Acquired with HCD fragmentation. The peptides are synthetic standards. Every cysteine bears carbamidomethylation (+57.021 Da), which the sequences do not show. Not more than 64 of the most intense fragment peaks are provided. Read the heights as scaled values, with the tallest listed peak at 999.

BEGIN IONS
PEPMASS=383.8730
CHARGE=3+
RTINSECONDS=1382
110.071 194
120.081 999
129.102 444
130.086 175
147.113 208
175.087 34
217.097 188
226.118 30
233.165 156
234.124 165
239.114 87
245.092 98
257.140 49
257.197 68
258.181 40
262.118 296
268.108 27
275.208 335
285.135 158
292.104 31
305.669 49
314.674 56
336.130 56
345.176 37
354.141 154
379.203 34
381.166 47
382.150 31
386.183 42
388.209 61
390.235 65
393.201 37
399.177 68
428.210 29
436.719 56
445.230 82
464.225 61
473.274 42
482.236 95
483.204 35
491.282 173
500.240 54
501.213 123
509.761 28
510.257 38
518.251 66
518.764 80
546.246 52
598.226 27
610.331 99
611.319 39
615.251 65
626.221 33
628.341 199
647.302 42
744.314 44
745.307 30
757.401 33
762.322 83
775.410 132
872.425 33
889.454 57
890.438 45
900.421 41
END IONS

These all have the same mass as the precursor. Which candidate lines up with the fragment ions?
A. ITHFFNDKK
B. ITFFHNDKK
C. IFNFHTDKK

The answer is C, IFNFHTDKK. The number of matched b and y ions is 4 for A, 4 for B and 11 for C.

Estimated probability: 99%
Matched peaks: {"y1": 147.113, "y2": 275.208, "y3": 390.235, "y4": 491.282, "y5": 628.341, "y5 2+": 314.674, "y6": 775.410, "y6 2+": 388.209, "y7": 889.454, "y7 2+": 445.230, "y8 2+": 518.764, "y1-H2O": 129.102, "y1-NH3": 130.086, "y2-H2O": 257.197, "y2-NH3": 258.181, "y4-H2O": 473.274, "y5-H2O": 610.331, "y5-NH3": 611.319, "y5-H2O 2+": 305.669, "y6-H2O": 757.401, "y6-H2O 2+": 379.203, "y7-NH3": 872.425, "y7-NH3 2+": 436.719, "y8-H2O 2+": 509.761, "a2": 233.165, "int. FN-CO": 234.124, "int. HT": 239.114, "int. FH-CO": 257.140, "int. FN": 262.118, "int. FH": 285.135, "int. HTD-H2O": 336.130, "int. TDK": 345.176, "int. HTD": 354.141, "int. FHT": 386.183, "int. NFH": 399.177, "int. HTDK": 482.236, "int. FHTD": 501.213, "int. FNFH": 546.246, "H immonium": 110.071, "F immonium": 120.081}